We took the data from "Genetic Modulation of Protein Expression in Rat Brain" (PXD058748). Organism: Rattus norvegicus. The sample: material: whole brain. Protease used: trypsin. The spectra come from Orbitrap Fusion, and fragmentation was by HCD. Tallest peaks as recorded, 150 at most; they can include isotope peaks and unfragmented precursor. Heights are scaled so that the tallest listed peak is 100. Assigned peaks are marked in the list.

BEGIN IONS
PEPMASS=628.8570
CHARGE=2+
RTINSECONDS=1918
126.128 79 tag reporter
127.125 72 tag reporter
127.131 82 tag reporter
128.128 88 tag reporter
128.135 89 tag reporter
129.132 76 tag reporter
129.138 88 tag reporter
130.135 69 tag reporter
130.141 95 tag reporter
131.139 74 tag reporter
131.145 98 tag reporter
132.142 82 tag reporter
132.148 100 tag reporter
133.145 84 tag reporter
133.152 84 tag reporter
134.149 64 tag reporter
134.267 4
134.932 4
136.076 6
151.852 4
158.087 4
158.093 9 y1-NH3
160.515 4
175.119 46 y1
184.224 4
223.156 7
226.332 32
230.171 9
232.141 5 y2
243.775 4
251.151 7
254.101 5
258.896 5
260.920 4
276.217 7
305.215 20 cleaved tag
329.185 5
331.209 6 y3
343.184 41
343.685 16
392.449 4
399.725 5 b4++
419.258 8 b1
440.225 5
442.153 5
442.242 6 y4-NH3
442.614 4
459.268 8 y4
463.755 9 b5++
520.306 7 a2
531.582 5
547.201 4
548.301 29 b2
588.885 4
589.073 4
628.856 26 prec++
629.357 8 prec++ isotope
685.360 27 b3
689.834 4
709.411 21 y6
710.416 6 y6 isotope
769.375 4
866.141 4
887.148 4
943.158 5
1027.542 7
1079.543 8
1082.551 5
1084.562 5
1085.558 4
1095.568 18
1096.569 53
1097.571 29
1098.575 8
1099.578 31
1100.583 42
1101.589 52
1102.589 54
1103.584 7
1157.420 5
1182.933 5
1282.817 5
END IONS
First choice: (tmtpro)-NEHIQVGR
Certainty: 99%
Modified residues: a TMTpro tag on the N-terminus; Molecular formula: C47[13C]7H90N16[15N]2O16; Calculated monoisotopic mass: 1255.6958 Da; Error: +2.9 ppm; Explained intensity: 73%; Backbone bonds with an ion: 7 of 7; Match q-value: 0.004; Source protein: DnaJ homolog subfamily C member 10 (Dnajc10, Q498R3); Protein positions: 393-400; Neutral mass: 1255.699 Da; Stretches of unproven order: none